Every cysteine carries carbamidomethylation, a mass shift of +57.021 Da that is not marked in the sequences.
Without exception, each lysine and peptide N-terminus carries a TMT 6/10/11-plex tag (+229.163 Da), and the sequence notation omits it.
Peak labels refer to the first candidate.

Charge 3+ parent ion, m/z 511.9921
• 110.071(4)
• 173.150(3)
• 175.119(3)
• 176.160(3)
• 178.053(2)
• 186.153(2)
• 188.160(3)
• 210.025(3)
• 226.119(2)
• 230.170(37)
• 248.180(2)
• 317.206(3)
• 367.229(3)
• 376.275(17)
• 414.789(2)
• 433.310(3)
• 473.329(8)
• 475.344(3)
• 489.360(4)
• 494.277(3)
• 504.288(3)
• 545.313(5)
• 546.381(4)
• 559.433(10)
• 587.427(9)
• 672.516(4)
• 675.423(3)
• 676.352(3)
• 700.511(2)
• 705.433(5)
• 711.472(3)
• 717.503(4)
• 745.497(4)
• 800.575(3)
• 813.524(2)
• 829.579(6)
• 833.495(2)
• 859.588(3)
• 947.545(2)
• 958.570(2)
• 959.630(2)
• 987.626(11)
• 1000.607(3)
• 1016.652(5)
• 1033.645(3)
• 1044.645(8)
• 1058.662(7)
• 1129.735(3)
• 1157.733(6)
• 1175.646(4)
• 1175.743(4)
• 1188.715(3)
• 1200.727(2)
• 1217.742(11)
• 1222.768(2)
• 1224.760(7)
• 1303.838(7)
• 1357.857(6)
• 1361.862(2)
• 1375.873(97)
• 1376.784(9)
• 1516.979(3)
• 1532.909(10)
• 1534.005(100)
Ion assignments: 376.28 -> y1 +K; 473.33 -> y2 +P; 947.55 -> y6; 587.43 -> b1 +K; 813.52 -> b3 +PE; 559.43 -> a1; 230.17 -> tag ion
Best candidate: KPETFPK
Confidence: 90%
Modified residues: only the fixed ones
Calculated monoisotopic mass: 1532.9535 Da
Mass error: +0.6 ppm
Protein match: Tripartite motif-containing protein 5 (TRIM5, Q9C035)
Position in protein: 264-270
Protein's organism: Homo sapiens
Measured neutral mass: 1532.954 Da

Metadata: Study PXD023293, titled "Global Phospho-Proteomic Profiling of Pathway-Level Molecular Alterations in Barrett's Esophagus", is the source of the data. The sample originates from Homo sapiens. The sample: material: esophageal biopsy; multiplexed: Barrett's esophagus, paired adjacent normal and non-Barrett's control biopsies. Protease for the digest: trypsin. Analysis was carried out on Q Exactive HF-X. Where isotope peaks gave a fragment's charge, it was converted to its singly charged m/z.